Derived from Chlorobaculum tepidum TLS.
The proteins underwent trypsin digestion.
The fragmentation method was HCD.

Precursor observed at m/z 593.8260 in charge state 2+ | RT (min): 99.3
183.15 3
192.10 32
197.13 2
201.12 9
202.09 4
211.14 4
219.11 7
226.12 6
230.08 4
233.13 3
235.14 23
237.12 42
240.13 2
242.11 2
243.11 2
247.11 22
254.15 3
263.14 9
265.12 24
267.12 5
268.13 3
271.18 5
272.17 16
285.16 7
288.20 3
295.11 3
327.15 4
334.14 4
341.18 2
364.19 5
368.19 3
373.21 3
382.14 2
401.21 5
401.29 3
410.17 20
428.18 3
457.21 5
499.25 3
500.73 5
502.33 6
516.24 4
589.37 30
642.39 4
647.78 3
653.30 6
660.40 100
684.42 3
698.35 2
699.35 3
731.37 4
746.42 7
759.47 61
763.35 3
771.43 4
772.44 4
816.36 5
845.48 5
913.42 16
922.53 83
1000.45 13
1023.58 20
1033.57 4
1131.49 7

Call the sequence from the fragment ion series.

The precursor appears at m/z 593.8260 with charge 2+; its neutral mass is 1185.637 Da.

The y series is read from the C-terminus and starts from water plus a proton (19.018):
y2 288.20: +269.18 = a gap (could be L/I + R, in either order)
y3 401.29: +113.09 = L/I
y4 502.33: +101.04 = T
y5 589.37: +87.04 = S
y6 660.40: +71.03 = A
y7 759.47: +99.07 = V
y8 922.53: +163.06 = Y
y9 1023.58: +101.05 = T
MH+ exceeds the last y ion by 163.06, corresponding to Y

b fragments, read from the N-terminus, starting with one proton (1.007):
b2 265.12: +264.11 = a gap (could be T + Y, in either order)
b3 428.18: +163.06 = Y

The steps fix YTYVASTL(269.18 Da), where a mass stands for residues that they leave open. L = Leu or Ile.

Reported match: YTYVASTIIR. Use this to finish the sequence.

269.18: IR, 269.185 by calculation
Whole peptide: calculated 1185.639 Da, measured 1185.637.

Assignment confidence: 99%
Identified fragments:
660.40	y6
922.53	y8
759.47	y7
237.12	a2
589.37	y5
265.12	b2
235.14	int YV-CO
247.11	b2-H2O
1023.58	y9
410.17	b3-H2O
263.14	int YV
502.33	y4
271.18	y2-NH3
364.19	int TYV
642.39	y6-H2O
288.20	y2
428.18	b3
401.29	y3
373.21	int ASTI
Probable co-eluting peptide: NGLTVYMSPYHDEPR (3+, m/z 593.61): y2 272.17, b3 285.16, y3 401.21, y4 516.24, y5 653.30, y6 816.36, y7 913.42, y8 1000.45, y9 1131.49